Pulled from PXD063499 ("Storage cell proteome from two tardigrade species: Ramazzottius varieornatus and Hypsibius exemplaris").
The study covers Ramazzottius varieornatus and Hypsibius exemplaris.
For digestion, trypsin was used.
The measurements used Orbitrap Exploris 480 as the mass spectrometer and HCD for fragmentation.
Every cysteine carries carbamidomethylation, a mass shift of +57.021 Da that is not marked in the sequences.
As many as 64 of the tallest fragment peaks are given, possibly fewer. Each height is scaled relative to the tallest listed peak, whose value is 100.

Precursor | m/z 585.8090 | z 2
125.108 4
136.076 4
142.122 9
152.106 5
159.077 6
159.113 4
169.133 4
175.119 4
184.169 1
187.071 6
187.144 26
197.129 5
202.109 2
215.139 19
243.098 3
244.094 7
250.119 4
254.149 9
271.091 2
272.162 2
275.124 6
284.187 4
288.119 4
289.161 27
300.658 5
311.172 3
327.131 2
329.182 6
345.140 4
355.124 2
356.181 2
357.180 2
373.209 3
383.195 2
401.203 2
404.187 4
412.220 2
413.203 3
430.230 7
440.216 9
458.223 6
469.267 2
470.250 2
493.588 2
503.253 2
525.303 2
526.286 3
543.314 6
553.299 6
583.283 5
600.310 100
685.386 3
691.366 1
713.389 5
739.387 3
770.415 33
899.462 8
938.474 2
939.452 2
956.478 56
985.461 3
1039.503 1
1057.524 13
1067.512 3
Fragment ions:
175.12  y1
289.16  y2
404.19  y3
503.25  y4
600.31  y5
300.66  y5++
713.39  y6
770.42  y7
899.46  y8
956.48  y9
1057.52  y10
215.14  b2
272.16  b3
401.20  b4
458.22  b5
583.28  y5-NH3
938.47  y9-H2O
939.45  y9-NH3
197.13  b2-H2O
254.15  b3-H2O
383.20  b4-H2O
440.22  b5-H2O
553.30  b6-H2O
187.14  a2
373.21  a4
430.23  a5
159.08  int(TG)
187.07  int(GE)
244.09  int(GEG)
288.12  int(TGE)
345.14  int(TGEG)
First choice: LTGEGLPVDNR
Estimated probability: 99%
Other candidates: none close
Modifications: none
Molecular formula: C49H83N15O18
Monoisotopic mass: 1169.6041 Da
Precursor mass error: -0.5 ppm
Intensity explained: 79%
Bond coverage: 10 of 10
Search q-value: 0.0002
Protein's organism: Ramazzottius varieornatus
Measured neutral mass: 1169.603 Da
Order not fixed by the main ion series: none